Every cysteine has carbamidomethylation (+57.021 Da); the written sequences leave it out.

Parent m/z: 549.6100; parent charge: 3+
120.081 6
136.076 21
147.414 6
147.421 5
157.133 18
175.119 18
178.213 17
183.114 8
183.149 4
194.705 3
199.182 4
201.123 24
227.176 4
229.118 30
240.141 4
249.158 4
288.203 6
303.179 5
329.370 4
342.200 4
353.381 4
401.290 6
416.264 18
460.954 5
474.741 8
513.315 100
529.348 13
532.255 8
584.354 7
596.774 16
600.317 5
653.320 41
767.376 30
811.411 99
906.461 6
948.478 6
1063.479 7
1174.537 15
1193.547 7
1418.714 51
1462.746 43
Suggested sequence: LDILEDHPNYYVR (very high, 99%)
PTMs: none | Monoisotopic mass: 1645.8100 Da | Error: -1.1 ppm | Cleavages seen: 9 of 12 | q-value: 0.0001 | Observed mass: 1645.808 Da
Ion assignments:
ion	m/z
Y immonium	136.076
y(1)	175.119
int. IL-CO	199.182
a(2)	201.123
int. IL	227.176
b(2)	229.118
b(3)	342.200
y(7)++	474.741
y(8)++	532.255
y(9)++	596.774
y(4)	600.317
y(10)++	653.320
y(12)++	767.376
y(6)	811.411
y(7)	948.478
y(9)-H2O	1174.537
b(10)-NH3	1193.547
y(11)	1418.714

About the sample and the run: The study covers Spodoptera frugiperda and Trichoplusia ni. Sample conditions: strain: High Five; material: cells; extract: tryptic peptides, high pH reversed-phase prefractionated; method: MaxQuant Andromeda peak list, HCD FTMS. Protease for the digest: trypsin. Processing: isotope clusters collapsed and converted to charge 1; other peaks left as measured.